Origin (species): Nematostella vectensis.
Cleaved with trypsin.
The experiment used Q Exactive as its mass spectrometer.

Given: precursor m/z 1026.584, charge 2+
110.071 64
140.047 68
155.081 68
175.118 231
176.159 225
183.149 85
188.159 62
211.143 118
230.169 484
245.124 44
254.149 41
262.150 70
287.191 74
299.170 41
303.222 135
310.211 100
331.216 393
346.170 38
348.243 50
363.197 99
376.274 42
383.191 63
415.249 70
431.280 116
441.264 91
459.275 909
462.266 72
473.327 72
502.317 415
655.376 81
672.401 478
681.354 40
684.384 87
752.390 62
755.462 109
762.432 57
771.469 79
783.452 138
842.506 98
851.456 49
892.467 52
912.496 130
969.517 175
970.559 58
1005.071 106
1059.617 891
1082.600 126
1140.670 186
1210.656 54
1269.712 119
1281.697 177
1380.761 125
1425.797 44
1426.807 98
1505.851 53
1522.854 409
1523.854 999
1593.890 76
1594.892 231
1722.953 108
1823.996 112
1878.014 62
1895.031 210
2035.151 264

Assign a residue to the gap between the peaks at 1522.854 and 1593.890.
Gap 71.036: alanine (A), residue mass 71.037.

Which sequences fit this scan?
[TMT6plex]-TQAPGVEGLQAVPIVTSR
Estimated confidence: 0.99
Also possible: -

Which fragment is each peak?
175.118 y1; 262.150 y2; 363.197 y3; 462.266 y4; 672.401 y6; 771.469 y7; 842.506 y8; 970.559 y9; 1140.670 y11; 1269.712 y12; 1425.797 y14; 1522.854 y15; 1593.890 y16; 331.216 b1; 459.275 b2; 684.384 b5; 783.452 b6; 912.496 b7; 969.517 b8; 1082.600 b9; 1210.656 b10; 1281.697 b11; 1380.761 b12; 245.124 y2-NH3; 346.170 y3-NH3; 655.376 y6-NH3; 441.264 b2-H2O; 303.222 a1; 431.280 a2; 502.317 a3; 755.462 a6; 155.081 internal PG; 183.149 internal PI-CO; 211.143 internal PI; 254.149 internal PGV; 299.170 internal GLQ; 310.211 internal VPI; 383.191 internal PGVE; 230.169 tag ion

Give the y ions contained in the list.
y1, y2, y3, y4, y6, y7, y8, y9, y11, y12, y14, y15 and y16.

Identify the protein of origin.
Ig-like domain-containing protein (NEMVEDRAFT_v1g4493, A7TCD9), residues 28 to 45.

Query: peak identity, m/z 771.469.
The ion y7 accounts for m/z 771.469: the last 7 residues (VPIVTSR), charge 1+.